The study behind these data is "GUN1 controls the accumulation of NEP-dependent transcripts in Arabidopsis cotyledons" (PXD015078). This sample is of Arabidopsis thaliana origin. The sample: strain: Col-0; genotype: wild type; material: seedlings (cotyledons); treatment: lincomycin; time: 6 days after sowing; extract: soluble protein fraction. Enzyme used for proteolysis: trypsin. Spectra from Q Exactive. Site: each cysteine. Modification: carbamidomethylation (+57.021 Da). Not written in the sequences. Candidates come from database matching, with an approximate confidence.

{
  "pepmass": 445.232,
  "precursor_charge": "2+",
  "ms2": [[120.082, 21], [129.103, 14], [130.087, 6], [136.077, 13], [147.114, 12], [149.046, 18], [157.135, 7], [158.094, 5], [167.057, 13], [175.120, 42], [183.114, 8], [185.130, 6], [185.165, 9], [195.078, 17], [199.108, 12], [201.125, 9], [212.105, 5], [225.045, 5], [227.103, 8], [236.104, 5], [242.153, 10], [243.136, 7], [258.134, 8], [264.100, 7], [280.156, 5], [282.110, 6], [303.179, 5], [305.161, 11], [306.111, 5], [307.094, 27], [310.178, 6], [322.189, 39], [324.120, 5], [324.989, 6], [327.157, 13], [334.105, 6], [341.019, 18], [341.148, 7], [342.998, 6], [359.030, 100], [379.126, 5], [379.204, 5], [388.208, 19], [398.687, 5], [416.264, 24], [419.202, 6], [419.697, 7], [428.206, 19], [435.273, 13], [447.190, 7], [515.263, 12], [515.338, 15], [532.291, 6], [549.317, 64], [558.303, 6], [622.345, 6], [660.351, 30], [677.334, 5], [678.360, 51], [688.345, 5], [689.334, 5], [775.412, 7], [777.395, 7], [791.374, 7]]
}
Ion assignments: 175.12 y_1+, 322.19 y_2+, 435.27 y_3+, 549.32 y_4+, 678.36 y_5+, 775.41 y_6+, 388.21 y_6++, 212.11 b_2+, 341.15 b_3+, 158.09 y_1-NH3+, 305.16 y_2-NH3+, 532.29 y_4-NH3+, 660.35 y_5-H2O+, 379.20 y_6-H2O++, 195.08 b_2-NH3+, 324.12 b_3-NH3+, 199.11 int. PE-CO, 227.10 int. PE, 120.08 immonium F
Best match: NPENIFR (99%)
PTMs: none
Chemical formula: C39H60N12O12
Calculated monoisotopic mass: 888.4454 Da
Backbone bonds with an ion: 6 of 6
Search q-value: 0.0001
Protein match: Aldehyde dehydrogenase family 7 member B4 (ALDH7B4, Q9SYG7)
Taxon: Arabidopsis thaliana
Precursor neutral mass: 888.449 Da